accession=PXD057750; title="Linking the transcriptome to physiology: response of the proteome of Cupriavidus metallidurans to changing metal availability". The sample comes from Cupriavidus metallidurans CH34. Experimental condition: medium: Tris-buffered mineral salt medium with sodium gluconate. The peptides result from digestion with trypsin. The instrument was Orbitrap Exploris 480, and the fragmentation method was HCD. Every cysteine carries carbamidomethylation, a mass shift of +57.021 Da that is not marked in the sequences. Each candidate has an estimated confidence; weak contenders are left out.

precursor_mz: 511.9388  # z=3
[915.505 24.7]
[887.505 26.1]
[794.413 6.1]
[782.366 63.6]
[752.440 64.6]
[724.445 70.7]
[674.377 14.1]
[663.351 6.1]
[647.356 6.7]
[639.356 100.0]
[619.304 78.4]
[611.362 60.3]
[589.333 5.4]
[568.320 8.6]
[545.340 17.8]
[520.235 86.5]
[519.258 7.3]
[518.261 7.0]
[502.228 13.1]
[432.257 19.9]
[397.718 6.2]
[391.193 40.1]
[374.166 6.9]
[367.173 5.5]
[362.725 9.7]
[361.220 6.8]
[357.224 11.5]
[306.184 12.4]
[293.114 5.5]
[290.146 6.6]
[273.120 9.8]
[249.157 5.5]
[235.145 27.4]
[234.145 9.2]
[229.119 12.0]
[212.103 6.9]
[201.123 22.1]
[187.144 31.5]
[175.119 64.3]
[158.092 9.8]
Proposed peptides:
- LSRPGGAIYVETDR 0.99
Elemental formula: C66H108N20O22
Calculated monoisotopic mass: 1532.7947 Da
Explained intensity: 79%
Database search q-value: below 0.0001
Source protein: Methyltransferase (Rmet_0284, Q1LRQ6)
Order taken from the database: L1-S2, P4-G6
Matched peaks:
ion	m/z
y1	175.12
y2	290.15
y3	391.19
y4	520.24
y5	619.30
y6	782.37
b2	201.12
b3	357.22
b6	568.32
b7	639.36
b8	752.44
b9	915.51
y1-NH3	158.09
y2-NH3	273.12
y3-NH3	374.17
y4-H2O	502.23
a7	611.36
a8	724.45
a9	887.51
int PGG	212.10
int VE	229.12